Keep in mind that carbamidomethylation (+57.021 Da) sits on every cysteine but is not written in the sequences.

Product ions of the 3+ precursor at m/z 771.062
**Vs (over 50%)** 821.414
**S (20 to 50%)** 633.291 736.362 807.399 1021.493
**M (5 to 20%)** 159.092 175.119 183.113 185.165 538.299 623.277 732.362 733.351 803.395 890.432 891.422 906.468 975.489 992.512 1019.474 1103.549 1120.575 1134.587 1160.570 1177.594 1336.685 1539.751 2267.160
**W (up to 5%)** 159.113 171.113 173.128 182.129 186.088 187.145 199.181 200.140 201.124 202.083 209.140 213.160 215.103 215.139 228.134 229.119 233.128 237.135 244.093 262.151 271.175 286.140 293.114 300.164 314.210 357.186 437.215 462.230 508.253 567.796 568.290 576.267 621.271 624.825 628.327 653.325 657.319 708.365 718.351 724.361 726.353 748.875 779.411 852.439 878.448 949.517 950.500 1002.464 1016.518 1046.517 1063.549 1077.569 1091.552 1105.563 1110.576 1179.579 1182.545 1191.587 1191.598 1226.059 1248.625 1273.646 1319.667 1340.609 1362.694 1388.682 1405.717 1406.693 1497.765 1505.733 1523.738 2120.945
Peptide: HVAEADIAVDLGGAK[+43.0058]PADSYLR (90%)
Chemical formula: C100H159N29O34
Bond coverage: 17 of 21
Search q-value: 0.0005
Residues whose order the peaks leave open: H1-V2, A3-E4, S19-L21
Interpreted peaks:
- 821.414: y7
- 807.399: b8
- 1021.493: b10
- 736.362: b7
- 1134.587: b11
- 906.468: b9
- 623.277: b6
- 1177.594: y11
- 1160.570: y11-NH3
- 992.512: y8
- 538.299: y4
- 975.489: y8-NH3
- 1120.575: y10
- 1103.549: y10-NH3
- 175.119: y1
- 1319.667: b14
- 286.140: internal-AVD
- 724.361: y6
- 237.135: b2
- 209.140: a2
- 653.325: y5
- 1248.625: b13
- 708.365: a7
- 201.124: internal-DI-CO
- 1063.549: y9
- 1191.598: b12
- 1388.682: y13-NH3
- 508.253: b5
- 1046.517: y9-NH3
- 567.796: b11 2+
- 779.411: y15-H2O 2+
- 228.134: internal-LGG
- 300.164: internal-GAK[+43.0058]
- 171.113: internal-VA
- 437.215: b4
- 1273.646: y12-NH3
- 718.351: b7-H2O
- 186.088: internal-GGA
- 229.119: internal-DI
- 357.186: internal-GGAK[+43.0058]
- 215.103: internal-VD
- 1405.717: y13
- 271.175: y2-NH3

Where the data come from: The biological source of the sample is Pseudomonas aeruginosa BWHPSA046. Target proteins of the cyclophostin/cyclipostin analog inhibitor probe CyC32yne were captured from a total lysate of Pseudomonas aeruginosa PAO1 by click-chemistry activity-based protein profiling. Probe-treated lysate was compared with a DMSO control lysate by label-free proteomics. The sample: strain: PAO1; material: total cell lysate; extract: streptavidin enrichment of desthiobiotin-clicked proteins. Proteolytic enzyme: trypsin. Measured on Q Exactive Plus. Peaks come from MaxQuant's processed lists, in which most multiply charged fragments are given as 1+.